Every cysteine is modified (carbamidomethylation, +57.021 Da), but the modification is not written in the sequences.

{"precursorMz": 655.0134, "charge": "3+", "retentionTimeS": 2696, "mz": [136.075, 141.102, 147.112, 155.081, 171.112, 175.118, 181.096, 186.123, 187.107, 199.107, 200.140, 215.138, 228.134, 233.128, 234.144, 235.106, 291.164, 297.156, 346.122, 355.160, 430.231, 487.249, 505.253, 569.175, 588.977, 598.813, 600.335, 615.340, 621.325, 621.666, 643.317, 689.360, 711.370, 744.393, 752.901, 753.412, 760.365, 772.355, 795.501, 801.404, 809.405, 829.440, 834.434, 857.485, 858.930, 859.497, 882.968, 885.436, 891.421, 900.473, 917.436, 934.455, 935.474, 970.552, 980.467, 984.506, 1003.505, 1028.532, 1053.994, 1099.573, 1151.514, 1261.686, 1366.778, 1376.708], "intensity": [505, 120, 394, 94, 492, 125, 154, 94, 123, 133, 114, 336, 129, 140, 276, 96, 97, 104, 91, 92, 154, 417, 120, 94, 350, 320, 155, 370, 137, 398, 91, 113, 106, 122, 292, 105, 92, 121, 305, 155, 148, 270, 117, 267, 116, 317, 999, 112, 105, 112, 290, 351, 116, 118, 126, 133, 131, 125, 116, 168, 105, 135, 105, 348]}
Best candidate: TPPYKDQYITRPEQVK 99%
Monoisotopic mass: 1962.0211 Da
Backbone bonds with an ion: 10 of 15
Precursor neutral mass: 1962.018 Da
Order taken from the database: Q7-Y8, T10-R11, P12-V15
Ions assigned: 882.968 = y14²⁺ | 136.075 = immonium Y | 171.112 = a2 | 147.112 = y1 | 588.977 = y14³⁺ | 1376.708 = y11 | 752.901 = y12²⁺ | 857.485 = y7 | 600.335 = y5 | 181.096 = b2-H2O | 621.325 = y15³⁺ | 1261.686 = y10 | 199.107 = b2 | 744.393 = y12-NH3²⁺ | 970.552 = y8 | 834.434 = y13²⁺ | 355.160 = internal-PEQ

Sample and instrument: The sample originates from Mytilus edulis. Sample conditions: material: digestive gland mitochondria; extract: phosphoprotein enrichment; treatment: hypoxia-reoxygenation (10 min anoxia, 15 min reoxygenation). Protein cleavage by trypsin. The spectra were recorded on Q Exactive.